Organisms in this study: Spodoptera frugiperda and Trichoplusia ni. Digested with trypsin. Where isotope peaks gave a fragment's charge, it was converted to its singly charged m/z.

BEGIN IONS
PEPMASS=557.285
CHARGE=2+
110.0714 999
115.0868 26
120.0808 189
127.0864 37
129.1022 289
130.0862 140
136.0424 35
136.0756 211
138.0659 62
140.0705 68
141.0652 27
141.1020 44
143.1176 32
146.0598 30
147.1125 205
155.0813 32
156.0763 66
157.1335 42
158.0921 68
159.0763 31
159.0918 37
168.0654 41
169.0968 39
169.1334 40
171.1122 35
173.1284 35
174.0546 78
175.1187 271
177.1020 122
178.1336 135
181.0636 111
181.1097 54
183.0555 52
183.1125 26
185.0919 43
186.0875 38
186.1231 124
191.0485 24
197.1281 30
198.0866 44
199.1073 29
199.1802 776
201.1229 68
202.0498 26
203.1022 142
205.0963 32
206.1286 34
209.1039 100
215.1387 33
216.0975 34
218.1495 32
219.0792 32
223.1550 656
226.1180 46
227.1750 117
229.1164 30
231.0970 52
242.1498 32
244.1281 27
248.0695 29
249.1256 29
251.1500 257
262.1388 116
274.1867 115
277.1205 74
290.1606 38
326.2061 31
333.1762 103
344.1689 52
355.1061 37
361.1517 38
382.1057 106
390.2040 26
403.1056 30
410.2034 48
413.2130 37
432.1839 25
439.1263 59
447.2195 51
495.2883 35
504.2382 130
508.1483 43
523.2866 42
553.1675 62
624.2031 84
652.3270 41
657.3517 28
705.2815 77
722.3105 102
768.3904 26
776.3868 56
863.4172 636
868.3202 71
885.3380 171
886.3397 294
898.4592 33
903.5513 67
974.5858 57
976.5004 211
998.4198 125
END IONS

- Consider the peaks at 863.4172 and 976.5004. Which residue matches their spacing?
  The step is 113.0832; leucine or isoleucine (L/I) has residue mass 113.0841 and matches it.

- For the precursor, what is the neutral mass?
  Result 1112.555 Da; calc: (m/z − 1.00728) × 2.

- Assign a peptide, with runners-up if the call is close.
  HISC(+57.02)LAAWR (prob. 0.98)

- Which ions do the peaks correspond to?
  110.07 -> imm H; 223.16 -> a2; 863.42 -> y7; 175.12 -> y1; 251.15 -> b2; 976.50 -> y8; 158.09 -> y1-NH3; 776.39 -> y6; 344.17 -> y2-NH3; 361.15 -> internal ISC(+57.02); 159.09 -> imm W

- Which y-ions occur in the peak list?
  y1, y6, y7 and y8.

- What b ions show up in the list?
  b2.